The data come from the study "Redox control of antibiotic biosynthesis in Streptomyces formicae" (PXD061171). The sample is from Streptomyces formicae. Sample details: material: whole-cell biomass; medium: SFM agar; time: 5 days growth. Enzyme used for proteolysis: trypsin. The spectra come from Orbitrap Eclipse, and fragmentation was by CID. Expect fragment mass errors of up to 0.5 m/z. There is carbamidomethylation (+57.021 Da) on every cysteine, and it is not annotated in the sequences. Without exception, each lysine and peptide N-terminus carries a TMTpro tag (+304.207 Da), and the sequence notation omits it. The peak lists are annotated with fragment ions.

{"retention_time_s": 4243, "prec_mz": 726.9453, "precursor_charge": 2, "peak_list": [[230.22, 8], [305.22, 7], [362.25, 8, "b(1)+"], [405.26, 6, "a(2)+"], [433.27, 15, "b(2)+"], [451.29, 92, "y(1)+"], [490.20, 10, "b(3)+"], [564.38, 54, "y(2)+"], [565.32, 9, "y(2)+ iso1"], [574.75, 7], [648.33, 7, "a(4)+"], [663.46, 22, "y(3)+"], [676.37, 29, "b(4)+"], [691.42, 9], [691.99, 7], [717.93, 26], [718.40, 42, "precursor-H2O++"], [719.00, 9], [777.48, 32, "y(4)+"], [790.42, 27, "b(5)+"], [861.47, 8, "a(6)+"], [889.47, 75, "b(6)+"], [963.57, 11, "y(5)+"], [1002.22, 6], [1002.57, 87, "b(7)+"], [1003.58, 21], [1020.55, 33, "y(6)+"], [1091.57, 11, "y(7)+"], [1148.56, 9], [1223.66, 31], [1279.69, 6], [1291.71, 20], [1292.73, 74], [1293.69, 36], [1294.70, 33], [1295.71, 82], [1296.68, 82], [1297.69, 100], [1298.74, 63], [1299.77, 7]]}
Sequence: GAGWNVIK
Reliability: almost certain
PTMs: only the fixed ones
Formula: C55[13C]14H111N13[15N]4O16
Calculated monoisotopic mass: 1451.8746 Da
Matched intensity: 47%
Backbone bonds with an ion: 7 of 7
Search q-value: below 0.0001
Order not shown by the fragments: none